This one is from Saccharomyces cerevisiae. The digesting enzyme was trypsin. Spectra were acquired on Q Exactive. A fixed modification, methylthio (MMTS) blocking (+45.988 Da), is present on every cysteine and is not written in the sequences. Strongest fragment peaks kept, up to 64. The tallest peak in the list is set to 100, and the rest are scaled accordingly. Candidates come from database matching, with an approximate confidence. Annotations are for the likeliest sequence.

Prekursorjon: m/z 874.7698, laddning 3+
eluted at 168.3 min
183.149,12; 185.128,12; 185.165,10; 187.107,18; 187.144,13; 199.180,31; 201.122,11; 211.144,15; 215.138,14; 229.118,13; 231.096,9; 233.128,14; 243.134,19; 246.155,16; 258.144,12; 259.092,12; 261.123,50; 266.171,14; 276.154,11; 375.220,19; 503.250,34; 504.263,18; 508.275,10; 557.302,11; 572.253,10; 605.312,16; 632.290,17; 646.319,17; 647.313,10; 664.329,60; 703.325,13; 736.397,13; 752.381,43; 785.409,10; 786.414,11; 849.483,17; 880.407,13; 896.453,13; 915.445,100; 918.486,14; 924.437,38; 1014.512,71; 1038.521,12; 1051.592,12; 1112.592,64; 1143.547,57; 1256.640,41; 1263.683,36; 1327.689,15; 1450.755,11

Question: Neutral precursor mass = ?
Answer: Neutral mass: 2621.288 Da; formula: (m/z − 1.00728) × 3.

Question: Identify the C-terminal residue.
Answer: It is lysine (K).

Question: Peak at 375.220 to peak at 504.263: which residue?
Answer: A gap of 129.043 fits glutamate (E), residue mass 129.043.

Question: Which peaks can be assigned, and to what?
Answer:
y2: 276.154
y3: 375.220
y4: 504.263
y5: 605.312
y6: 752.381
y7: 915.445
y8: 1014.512
y9: 1143.547
y10: 1256.640
y11: 1327.689
b6: 664.329
b8: 924.437
y2-H2O: 258.144
b6-H2O: 646.319
a8: 896.453
int AL: 185.128
int SV: 187.107
int EV-CO: 201.122
int IE-CO: 215.138
int EV: 229.118
int TE: 231.096
int PY-CO: 233.128
int IE: 243.134
int EE: 259.092
int PY: 261.123
int PYIE: 503.250
int PYIEE: 632.290
int PYIEEA: 703.325

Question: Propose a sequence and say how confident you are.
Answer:
1. SFKDSVPYIEEALEVYFTEVEK (99%)

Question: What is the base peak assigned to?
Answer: m/z 915.445 is labelled y7, which refers to the last 7 residues (YFTEVEK), charge 1+.

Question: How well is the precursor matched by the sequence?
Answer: Calc. m/z 874.7669, error +3.3 ppm.